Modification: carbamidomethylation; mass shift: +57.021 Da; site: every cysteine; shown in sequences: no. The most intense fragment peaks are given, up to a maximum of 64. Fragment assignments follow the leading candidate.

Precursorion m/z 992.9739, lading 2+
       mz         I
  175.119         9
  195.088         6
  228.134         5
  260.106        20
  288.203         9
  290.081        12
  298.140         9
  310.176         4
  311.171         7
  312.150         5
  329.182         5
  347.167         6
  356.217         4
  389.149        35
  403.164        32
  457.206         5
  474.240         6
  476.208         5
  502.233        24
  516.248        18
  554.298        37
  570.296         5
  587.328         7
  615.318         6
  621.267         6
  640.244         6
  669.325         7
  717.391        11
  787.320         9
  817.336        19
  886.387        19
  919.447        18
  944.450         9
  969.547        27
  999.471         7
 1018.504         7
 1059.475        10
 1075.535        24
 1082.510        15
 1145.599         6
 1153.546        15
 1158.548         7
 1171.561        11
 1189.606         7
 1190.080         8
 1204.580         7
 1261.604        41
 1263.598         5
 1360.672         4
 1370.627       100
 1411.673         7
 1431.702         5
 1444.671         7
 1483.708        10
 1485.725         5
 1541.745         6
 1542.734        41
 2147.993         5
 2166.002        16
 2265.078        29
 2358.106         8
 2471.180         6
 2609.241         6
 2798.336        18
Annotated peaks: 310.18 [y2], 554.30 [y4], 669.33 [y5], 944.45 [y7], 1059.48 [y8], 1158.55 [y9], 1370.63 [y11], 1483.71 [y12], 260.11 [b2], 389.15 [b3], 502.23 [b4], 615.32 [b5], 474.24 [a4], 356.22 [ELL internal], 403.16 [CEL internal], 516.25 [CELL internal]
Plausible peptides: {"VCELLPDVDFQDPFYK": "99%"}
Modifications: only the fixed ones
Intensity explained: 39%
Bonds covered: 10 of 15
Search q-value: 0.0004
Taxon: Nematostella vectensis
Order taken from the database: V1-C2, P6-D7, F10-Q11, P13-F14, Y15-K16

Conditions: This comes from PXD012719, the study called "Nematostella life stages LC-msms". The sample under study is from Nematostella vectensis. The digestion used trypsin. The instrument in this experiment was Q Exactive. Charge deconvolution was applied to those fragments whose charge was readable.